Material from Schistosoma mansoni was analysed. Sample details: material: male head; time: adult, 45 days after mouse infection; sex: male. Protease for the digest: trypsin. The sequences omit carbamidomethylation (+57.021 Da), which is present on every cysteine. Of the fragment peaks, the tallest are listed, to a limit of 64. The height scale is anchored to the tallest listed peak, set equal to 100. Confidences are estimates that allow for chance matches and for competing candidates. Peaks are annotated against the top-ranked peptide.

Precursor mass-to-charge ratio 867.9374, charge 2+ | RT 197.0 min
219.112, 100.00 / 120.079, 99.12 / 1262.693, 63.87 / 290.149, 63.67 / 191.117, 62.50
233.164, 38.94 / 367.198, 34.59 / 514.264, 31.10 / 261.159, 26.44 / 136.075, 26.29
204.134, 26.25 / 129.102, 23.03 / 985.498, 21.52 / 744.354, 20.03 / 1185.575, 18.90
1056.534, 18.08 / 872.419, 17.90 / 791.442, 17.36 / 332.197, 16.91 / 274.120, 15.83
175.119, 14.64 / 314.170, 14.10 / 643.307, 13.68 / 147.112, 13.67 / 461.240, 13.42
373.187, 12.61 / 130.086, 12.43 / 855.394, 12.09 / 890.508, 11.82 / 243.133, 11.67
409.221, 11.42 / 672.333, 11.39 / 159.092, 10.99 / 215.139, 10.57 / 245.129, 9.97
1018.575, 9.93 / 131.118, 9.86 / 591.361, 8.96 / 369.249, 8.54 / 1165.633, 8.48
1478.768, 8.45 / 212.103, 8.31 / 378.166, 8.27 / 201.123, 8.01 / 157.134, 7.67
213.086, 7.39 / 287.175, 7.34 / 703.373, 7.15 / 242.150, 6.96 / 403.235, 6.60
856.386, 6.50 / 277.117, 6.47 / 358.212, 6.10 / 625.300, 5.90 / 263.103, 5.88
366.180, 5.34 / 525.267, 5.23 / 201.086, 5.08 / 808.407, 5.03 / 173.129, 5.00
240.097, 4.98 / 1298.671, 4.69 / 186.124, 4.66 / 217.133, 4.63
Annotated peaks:
ion	m/z
y1	147.112
y2	204.134
y3	367.198
y4	514.264
y5	643.307
y6	744.354
y7	872.419
y8	985.498
y9	1056.534
y10	1185.575
y11	1298.671
b2	219.112
b3	290.149
y1-H2O	129.102
y1-NH3	130.086
y2-H2O	186.124
y5-H2O	625.300
y7-NH3	855.394
a2	191.117
int(EA)	201.086
int(LE-CO)	215.139
int(FL-CO)	233.164
int(IQ)	242.150
int(LE)	243.133
int(FL)	261.159
int(EF)	277.117
int(LEA)	314.170
int(AFL)	332.197
int(FAF)	366.180
int(TEF)	378.166
int(AFLE)	461.240
imm F	120.079
imm Y	136.075
Suggested sequence: AFAFLEAIQTEFYGK
Probability correct: 0.99
Calculated mass: 1733.8665 Da
Mass error: -3.6 ppm
Backbone bonds with an ion: 13 of 14
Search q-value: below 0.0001
Precursor neutral mass: 1733.860 Da
Residues whose order the peaks leave open: A1-F2